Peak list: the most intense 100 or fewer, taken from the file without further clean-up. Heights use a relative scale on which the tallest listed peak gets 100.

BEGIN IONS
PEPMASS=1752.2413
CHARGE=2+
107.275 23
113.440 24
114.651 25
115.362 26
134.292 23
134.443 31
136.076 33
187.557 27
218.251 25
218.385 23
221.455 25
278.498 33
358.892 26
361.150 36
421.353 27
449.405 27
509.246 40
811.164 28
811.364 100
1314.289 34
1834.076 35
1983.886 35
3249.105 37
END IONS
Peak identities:
ion	m/z
y5+	509.246
y8+	811.364
imm. Y	136.076
Interpretation: QGGYSQSNYNSPGSGQNYSGPPSSYQSSQGGYGR - 60%
Neutral mass: 3502.468 Da

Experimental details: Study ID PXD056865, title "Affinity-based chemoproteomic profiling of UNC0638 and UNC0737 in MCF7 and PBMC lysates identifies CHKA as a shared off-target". The sample was sourced from Homo sapiens. Sample conditions: strain: MCF7; material: whole cell lysate; extract: affinity pull-down on immobilised UNC0965 (biotinylated UNC0638). Digestion was done with trypsin. Instrument for these spectra: Q Exactive. Fragment peaks have been charge-reduced to 1+ wherever their charge could be determined.